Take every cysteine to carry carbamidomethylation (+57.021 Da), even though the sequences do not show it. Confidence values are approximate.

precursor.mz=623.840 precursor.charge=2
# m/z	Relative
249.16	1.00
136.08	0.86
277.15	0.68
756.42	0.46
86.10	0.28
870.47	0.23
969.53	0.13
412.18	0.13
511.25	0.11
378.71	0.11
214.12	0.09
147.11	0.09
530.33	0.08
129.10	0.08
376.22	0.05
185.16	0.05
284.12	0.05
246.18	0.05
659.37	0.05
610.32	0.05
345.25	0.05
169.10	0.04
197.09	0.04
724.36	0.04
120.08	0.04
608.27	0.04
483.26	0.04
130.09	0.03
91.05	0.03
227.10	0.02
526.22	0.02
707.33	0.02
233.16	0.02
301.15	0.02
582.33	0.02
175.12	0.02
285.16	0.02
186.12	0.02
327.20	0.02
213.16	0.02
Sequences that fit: {"YLVNPEGQVVK as its M+1 isotope": "fairly high"}
Chemical formula: C57H92N14O17
Cleavages seen: 8 of 10
Source protein: Probable glutathione peroxidase 8 (GPX8, Q8TED1)
Residues: 169-179
Identified fragments:
86.10  immonium L/I
129.10  y1-H2O+
130.09  y1-NH3+
136.08  immonium Y
147.11  y1+
185.16  internal-LV-CO
186.12  internal-VN-CO
213.16  internal-LV
214.12  internal-VN
227.10  internal-PE
246.18  y2+
249.16  a2+
277.15  b2+
284.12  internal-PEG
285.16  internal-GQV
327.20  internal-LVN
345.25  y3+
376.22  b3+
378.71  y7++
412.18  internal-PEGQ
511.25  internal-PEGQV
530.33  y5+
610.32  internal-PEGQVV
659.37  y6+
756.42  y7+
870.47  y8+
969.53  y9+

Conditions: The sample comes from Homo sapiens. Sample details: material: cultured cells; fraction: HILIC fraction 12. The enzyme used for digestion was trypsin. The fragments were produced by HCD.